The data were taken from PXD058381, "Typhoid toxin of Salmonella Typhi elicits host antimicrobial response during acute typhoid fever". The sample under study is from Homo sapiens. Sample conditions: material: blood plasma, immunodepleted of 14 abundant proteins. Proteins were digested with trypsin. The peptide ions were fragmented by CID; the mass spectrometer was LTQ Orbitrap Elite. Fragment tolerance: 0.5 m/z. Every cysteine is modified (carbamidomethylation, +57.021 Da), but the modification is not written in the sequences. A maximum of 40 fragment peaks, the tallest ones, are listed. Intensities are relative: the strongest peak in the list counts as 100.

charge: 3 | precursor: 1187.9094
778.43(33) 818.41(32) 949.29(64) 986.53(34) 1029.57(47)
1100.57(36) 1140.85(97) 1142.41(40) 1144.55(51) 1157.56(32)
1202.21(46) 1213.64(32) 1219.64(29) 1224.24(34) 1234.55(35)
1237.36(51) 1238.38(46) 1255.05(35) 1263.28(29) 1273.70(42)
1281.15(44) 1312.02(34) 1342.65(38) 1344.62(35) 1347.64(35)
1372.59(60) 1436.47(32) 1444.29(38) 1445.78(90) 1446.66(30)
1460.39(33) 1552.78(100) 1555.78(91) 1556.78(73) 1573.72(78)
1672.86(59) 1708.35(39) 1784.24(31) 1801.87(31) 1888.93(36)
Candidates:
* TSNPYRVPANLENVGFEVQTAEDDLKTDFYK picked at isotope +1, probability 60%
* TSNPYRVPANLEN[Deamidated]VGFEVQTAEDDLKTDFYK, probability 20%
A deamidated peptide is hard to tell from a heavier isotope of the unmodified one.
Peak assignments under the best match: 1029.57 [y(8)], 1144.55 [y(9) +D], 1273.70 [y(10) +E], 1344.62 [y(11) +A], 1445.78 [y(12) +T], 1573.72 [y(13) +Q], 1672.86 [y(14) +V], 1801.87 [y(15) +E], 1372.59 [y(24)++], 818.41 [b(7)], 986.53 [b(9) +PA], 1100.57 [b(10) +N], 1213.64 [b(11) +L], 1342.65 [b(12) +E], 1555.78 [b(14) +NV], 778.43 [b(14)++], 1888.93 [b(17) +GFE], 1552.78 [b(28)++], 1446.66 [y(12) M+1], 1556.78 [b(14) M+1]